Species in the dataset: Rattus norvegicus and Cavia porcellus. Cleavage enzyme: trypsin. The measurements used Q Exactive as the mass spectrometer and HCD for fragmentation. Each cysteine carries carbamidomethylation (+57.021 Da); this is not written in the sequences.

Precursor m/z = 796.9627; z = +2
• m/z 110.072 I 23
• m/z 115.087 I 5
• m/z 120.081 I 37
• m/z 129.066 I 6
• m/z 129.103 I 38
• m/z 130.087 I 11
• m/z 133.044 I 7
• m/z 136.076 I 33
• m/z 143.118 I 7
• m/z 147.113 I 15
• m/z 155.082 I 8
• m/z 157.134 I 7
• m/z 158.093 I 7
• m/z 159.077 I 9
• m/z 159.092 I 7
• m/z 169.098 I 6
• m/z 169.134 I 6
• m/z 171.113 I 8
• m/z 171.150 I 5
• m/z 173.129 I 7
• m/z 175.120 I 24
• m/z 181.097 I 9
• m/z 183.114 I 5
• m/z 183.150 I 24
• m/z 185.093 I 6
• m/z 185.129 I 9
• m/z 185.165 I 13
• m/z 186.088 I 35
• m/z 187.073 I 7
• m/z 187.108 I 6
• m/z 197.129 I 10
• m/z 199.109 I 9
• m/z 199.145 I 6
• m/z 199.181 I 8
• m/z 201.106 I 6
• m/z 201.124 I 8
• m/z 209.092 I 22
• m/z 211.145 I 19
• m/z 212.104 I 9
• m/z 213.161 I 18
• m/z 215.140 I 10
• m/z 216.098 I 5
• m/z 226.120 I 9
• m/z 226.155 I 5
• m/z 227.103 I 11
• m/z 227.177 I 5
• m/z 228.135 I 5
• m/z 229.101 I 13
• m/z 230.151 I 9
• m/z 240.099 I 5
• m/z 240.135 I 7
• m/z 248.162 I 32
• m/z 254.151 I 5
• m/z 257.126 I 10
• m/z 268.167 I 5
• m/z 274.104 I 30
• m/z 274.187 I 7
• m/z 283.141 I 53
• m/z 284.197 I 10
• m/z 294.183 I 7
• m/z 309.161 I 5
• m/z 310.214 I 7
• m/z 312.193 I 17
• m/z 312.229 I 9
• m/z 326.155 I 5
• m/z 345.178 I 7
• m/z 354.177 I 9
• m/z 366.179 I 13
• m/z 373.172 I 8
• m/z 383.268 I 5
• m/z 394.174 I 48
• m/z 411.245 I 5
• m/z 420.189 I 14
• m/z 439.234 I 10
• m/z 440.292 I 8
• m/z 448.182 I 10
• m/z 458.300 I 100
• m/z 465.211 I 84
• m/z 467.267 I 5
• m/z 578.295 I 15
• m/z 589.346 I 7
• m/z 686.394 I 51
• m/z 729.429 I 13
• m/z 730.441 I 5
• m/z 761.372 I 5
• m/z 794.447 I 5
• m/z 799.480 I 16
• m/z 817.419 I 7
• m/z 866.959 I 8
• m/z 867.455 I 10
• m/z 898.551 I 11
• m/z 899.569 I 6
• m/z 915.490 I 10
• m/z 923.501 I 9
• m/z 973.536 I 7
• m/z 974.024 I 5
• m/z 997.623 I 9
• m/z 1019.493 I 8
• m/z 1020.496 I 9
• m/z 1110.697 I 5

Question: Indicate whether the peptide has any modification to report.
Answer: No reportable modification.

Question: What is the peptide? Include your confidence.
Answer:
#1 EPGQALVVLPMPITK	near certain, 99%

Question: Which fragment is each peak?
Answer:
147.113	y1
248.162	y2
458.300	y4
589.346	y5
686.394	y6
799.480	y7
898.551	y8
997.623	y9
1110.697	y10
227.103	b2
794.447	b8
129.103	y1-H2O
130.087	y1-NH3
230.151	y2-H2O
440.292	y4-H2O
209.092	b2-H2O
394.174	b4-H2O
465.211	b5-H2O
578.295	b6-H2O
199.109	a2
257.126	int GQA
283.141	int PGQ
284.197	int ALV
294.183	int PIT-H2O
310.214	int VLP
312.193	int PIT
312.229	int LVV
326.155	int PMP
354.177	int PGQA
383.268	int ALVV
467.267	int PGQAL